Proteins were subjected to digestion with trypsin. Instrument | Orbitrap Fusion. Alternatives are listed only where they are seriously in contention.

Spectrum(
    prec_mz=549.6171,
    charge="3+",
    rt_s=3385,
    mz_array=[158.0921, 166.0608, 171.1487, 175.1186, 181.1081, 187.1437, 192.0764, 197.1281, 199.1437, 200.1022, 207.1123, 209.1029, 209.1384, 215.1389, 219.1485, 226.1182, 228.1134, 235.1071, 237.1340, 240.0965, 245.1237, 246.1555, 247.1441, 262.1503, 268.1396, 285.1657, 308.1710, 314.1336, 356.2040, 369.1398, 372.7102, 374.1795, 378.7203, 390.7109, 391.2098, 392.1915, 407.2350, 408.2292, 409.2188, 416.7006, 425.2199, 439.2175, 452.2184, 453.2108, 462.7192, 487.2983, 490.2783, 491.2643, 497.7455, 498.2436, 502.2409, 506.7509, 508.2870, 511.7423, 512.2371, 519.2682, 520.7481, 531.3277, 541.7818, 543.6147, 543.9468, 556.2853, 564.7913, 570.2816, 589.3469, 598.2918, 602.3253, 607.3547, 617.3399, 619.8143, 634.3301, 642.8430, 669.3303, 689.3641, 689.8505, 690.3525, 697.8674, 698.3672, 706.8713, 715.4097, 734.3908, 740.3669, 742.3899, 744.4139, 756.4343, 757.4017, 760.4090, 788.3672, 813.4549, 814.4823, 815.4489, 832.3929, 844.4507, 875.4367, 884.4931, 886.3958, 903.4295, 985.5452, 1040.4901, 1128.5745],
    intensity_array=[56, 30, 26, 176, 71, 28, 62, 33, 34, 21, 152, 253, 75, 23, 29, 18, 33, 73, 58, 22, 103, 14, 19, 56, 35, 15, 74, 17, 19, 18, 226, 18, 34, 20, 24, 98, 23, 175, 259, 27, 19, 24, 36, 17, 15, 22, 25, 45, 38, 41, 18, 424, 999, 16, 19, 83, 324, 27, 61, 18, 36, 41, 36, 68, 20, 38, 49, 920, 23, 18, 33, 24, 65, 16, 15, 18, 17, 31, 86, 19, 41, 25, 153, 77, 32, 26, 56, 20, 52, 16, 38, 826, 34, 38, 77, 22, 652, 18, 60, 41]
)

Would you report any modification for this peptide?
No modifications to list.

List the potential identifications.
YAQRPTDAHVVFSR
Assignment confidence: 99%

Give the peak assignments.
175.1186  y1
262.1503  y2
409.2188  y3
508.2870  y4
607.3547  y5
744.4139  y6
372.7102  y6++
815.4489  y7
408.2292  y7++
1128.5745  y10
564.7913  y10++
642.8430  y11++
706.8713  y12++
742.3899  y13++
235.1071  b2
519.2682  b4
832.3929  b7
416.7006  b7++
903.4295  b8
452.2184  b8++
1040.4901  b9
520.7481  b9++
570.2816  b10++
619.8143  b11++
158.0921  y1-NH3
245.1237  y2-NH3
391.2098  y3-H2O
392.1915  y3-NH3
490.2783  y4-H2O
491.2643  y4-NH3
589.3469  y5-H2O
634.3301  y11-NH3++
697.8674  y12-H2O++
502.2409  b4-NH3
886.3958  b8-NH3
511.7423  b9-H2O++
512.2371  b9-NH3++
207.1123  a2
875.4367  a8
543.6147  prec-H2O+++
543.9468  prec-NH3+++
171.1487  internal VV-CO
181.1081  internal AH-CO
199.1437  internal VV
200.1022  internal AQ
209.1029  internal AH
209.1384  internal HV-CO
219.1485  internal VF-CO
237.1340  internal HV
247.1441  internal VF
285.1657  internal QR
308.1710  internal AHV
314.1336  internal PTD
356.2040  internal AQR
Probable co-eluting peptide: ITAGPQTLAAR (2+, m/z 549.81): b2 215.1389, y2 246.1555, y5 531.3277, y7 756.4343, y8 813.4549, y9 884.4931, y10 985.5452